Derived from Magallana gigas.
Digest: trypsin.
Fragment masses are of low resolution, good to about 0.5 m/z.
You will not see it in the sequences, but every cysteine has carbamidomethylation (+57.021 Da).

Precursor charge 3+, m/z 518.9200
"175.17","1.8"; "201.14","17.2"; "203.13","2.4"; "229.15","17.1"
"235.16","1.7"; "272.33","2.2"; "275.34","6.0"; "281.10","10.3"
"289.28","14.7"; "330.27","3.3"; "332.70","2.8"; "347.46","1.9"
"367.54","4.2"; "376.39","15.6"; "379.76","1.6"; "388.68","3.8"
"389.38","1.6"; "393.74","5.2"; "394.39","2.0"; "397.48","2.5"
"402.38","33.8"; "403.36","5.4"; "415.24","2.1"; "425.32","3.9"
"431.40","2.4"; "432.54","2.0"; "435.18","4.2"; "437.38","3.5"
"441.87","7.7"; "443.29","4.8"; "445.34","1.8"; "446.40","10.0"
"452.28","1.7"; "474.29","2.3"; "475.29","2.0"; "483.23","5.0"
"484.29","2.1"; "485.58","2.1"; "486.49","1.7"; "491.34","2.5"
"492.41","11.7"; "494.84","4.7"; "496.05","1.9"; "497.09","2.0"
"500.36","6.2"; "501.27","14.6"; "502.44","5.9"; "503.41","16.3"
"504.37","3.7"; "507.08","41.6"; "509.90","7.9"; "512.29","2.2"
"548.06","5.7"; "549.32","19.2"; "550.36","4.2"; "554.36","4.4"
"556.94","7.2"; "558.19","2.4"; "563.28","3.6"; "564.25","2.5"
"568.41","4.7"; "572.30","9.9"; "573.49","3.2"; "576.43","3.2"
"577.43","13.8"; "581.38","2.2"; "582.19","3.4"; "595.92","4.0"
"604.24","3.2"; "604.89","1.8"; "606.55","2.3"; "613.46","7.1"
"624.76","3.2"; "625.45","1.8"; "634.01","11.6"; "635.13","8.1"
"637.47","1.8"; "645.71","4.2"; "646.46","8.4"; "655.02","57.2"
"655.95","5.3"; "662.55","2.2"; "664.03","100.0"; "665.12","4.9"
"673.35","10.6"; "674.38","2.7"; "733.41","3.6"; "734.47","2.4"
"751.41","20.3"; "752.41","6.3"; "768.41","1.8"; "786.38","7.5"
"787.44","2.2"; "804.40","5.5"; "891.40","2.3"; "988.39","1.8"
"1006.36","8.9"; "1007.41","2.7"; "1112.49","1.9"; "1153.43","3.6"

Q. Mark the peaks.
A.
ion	m/z
y1	175.17
a2	201.14
b2	229.15
y2	289.28
b3	330.27
y6²⁺	376.39
y3	402.38
y3 isotope	403.36
y7²⁺	441.87
b4	443.29
b8²⁺	446.40
y8²⁺	492.41
y4	549.32
y4 isotope	550.36
y9²⁺	556.94
b5	572.30
b5 isotope	573.49
b10²⁺	577.43
y10²⁺	613.46
b11²⁺	634.01
y11-H2O²⁺	655.02
y11²⁺	664.03
b6	673.35
b6 isotope	674.38
y6	751.41
y6 isotope	752.41
b7-H2O	786.38
b7-H2O isotope	787.44
b7	804.40
b8	891.40
b9	1006.36
b9 isotope	1007.41
y9	1112.49
b10	1153.43

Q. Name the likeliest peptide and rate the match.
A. DITIETMSDFLNR [secure]

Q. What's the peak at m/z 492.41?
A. The peak at m/z 492.41 is assigned to y8²⁺, which represents the last 8 residues (TMSDFLNR), charge 2+.